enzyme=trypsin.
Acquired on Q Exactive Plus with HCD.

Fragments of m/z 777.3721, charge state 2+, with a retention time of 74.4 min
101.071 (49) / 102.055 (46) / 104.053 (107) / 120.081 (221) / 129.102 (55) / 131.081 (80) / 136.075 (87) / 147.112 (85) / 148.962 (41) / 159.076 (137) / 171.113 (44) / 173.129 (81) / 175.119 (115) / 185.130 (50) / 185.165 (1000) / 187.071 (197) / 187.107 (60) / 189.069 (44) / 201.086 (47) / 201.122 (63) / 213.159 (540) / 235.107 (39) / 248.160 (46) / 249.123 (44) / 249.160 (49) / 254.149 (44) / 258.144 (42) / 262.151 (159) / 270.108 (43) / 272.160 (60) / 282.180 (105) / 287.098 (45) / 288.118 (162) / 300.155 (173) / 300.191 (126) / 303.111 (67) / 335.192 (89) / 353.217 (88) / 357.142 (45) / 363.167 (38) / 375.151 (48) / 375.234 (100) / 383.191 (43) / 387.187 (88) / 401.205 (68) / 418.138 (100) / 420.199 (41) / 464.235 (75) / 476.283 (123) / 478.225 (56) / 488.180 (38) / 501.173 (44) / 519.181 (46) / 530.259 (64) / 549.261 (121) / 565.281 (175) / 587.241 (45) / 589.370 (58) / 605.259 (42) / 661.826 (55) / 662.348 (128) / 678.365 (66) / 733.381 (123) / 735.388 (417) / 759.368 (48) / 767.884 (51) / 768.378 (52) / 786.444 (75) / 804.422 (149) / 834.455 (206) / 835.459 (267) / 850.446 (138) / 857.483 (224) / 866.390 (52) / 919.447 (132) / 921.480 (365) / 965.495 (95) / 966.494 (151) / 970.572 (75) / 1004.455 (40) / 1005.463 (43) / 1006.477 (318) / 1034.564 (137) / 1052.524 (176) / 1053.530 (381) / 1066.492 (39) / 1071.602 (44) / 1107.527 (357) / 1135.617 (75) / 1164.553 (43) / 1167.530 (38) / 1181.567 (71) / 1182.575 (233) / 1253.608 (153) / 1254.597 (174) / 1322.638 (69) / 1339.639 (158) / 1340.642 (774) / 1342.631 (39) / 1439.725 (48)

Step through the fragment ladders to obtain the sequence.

The precursor at m/z 777.3721, charge 2+, has a neutral mass of 1552.730 Da.

Reading from the C-terminal end, the y series starts at water plus a proton (19.018):
y1 175.119: +156.101 = R
y2 262.151: +87.032 = S
y4 478.225: +216.074 = a gap, perhaps D + T, or E + S
y5 549.261: +71.036 = A
y6 662.348: +113.087 = L/I
y7 733.381: +71.033 = A
y8 804.422: +71.041 = A
y9 919.447: +115.025 = D
y10 1006.477: +87.030 = S
y11 1107.527: +101.050 = T
y12 1254.597: +147.070 = F
From the final y ion to the whole peptide (MH+): 299.14 = a gap, left open

Reading from the N-terminal end, the b series starts at a proton (1.007):
b? 187.071: +186.064 = a gap, perhaps W, or A + D, or E + G
b? 300.155: +113.084 = L/I

Putting the steps together: [186.064 Da]LFTSDAALA[216.074 Da]SR. This is not a full sequence. Each L may be isoleucine.

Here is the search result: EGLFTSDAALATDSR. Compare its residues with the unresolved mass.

- EG: calculated 186.064, observed 186.064
- TD: calculated 216.075, observed 216.074
Total: 1552.737 Da calculated, 1552.730 Da from the precursor.

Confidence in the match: 90%
Peak assignments: 1107.527 y11, 1006.477 y10, 120.081 imm. F, 187.071 b2, 1254.597 y12, 300.155 b3, 288.118 internal-ATD, 262.151 y2, 804.422 y8, 159.076 a2, 919.447 y9, 662.348 y6, 733.381 y7, 549.261 y5, 175.119 y1, 401.205 internal-LATD, 530.259 b5-18, 272.160 a3, 478.225 y4, 375.151 internal-TSDA, 102.055 a1, 270.108 internal-ATD-18